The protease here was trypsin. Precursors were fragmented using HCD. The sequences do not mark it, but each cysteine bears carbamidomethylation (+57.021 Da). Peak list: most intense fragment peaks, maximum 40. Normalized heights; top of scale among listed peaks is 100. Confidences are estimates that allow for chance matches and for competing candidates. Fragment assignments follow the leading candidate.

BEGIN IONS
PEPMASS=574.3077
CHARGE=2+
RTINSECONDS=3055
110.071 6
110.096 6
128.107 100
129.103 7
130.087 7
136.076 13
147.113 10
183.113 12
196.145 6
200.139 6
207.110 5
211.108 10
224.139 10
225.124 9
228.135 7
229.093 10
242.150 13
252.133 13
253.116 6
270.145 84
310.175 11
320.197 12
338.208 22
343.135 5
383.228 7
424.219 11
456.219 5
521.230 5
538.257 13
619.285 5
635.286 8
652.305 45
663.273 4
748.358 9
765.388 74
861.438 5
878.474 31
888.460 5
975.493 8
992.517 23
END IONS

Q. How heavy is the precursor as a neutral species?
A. M = (m/z − 1.00728) × 2 = 1146.601 Da.

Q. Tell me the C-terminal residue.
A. Lysine, K.

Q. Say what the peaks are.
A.
  147.113 y1 +K
  310.175 y2 +Y
  424.219 y3 +N
  538.257 y4 +N
  652.305 y5 +N
  765.388 y6 +L
  878.474 y7 +I
  992.517 y8 +N
  270.145 b2 +(+42.01)-LN
  383.228 b3 +I
  129.103 y1-H2O
  130.087 y1-NH3
  521.230 y4-NH3
  748.358 y6-NH3
  861.438 y7-NH3
  975.493 y8-NH3
  252.133 b2-H2O
  253.116 b2-NH3
  128.107 a1
  242.150 a2
  200.139 NI-CO internal
  228.135 NI internal
  229.093 NN internal
  343.135 NNN internal
  456.219 LNNN internal
  136.076 imm(Y)

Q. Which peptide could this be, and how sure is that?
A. (+42.01)-LNILNNNYK
How sure: 0.99

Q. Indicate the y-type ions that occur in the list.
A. y1, y2, y3, y4, y5, y6, y7 and y8.

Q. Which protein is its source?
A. Apolipoprotein L1 (APOL1, O14791), residues 382 to 390.

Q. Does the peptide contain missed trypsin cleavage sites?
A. Zero.

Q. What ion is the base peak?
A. The peak at m/z 128.107 comes from a1, that is, the first residue (L), charge 1+, minus CO.